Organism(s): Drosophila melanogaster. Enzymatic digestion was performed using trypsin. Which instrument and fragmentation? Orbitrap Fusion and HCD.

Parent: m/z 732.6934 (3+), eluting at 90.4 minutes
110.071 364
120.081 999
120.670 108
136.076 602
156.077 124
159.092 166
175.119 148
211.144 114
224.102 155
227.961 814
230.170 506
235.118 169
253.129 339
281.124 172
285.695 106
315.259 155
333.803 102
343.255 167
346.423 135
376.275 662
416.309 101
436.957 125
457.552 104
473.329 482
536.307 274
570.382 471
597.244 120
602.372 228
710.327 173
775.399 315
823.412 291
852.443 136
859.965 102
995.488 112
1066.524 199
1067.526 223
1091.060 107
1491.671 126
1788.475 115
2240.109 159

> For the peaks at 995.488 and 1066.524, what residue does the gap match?
Here the gap is 71.036, a match for alanine (A) with its residue mass of 71.037.

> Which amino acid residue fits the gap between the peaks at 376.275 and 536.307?
The observed gap, 160.032, agrees with the residue mass of cysteine (C) with carbamidomethylation, 160.031.

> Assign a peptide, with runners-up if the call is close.
[+229.1629]-IWMDYGAFMTSQC[+57.0215]K[+229.1629]
Certainty: 0.99
Lower-ranked matches: none

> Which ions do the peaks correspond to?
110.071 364 n/a
120.081 999 immonium F
120.670 108 n/a
136.076 602 immonium Y
156.077 124 n/a
159.092 166 immonium W
175.119 148 n/a
211.144 114 n/a
224.102 155 n/a
227.961 814 n/a
230.170 506 whole tag
235.118 169 n/a
253.129 339 n/a
281.124 172 n/a
285.695 106 n/a
315.259 155 a1
333.803 102 n/a
343.255 167 b1
346.423 135 n/a
376.275 662 y1
416.309 101 n/a
436.957 125 n/a
457.552 104 n/a
473.329 482 n/a
536.307 274 y2
570.382 471 n/a
597.244 120 n/a
602.372 228 n/a
710.327 173 n/a
775.399 315 b4
823.412 291 n/a
852.443 136 y5
859.965 102 n/a
995.488 112 b6
1066.524 199 b7
1067.526 223 b7 isotope
1091.060 107 n/a
1491.671 126 n/a
1788.475 115 n/a
2240.109 159 n/a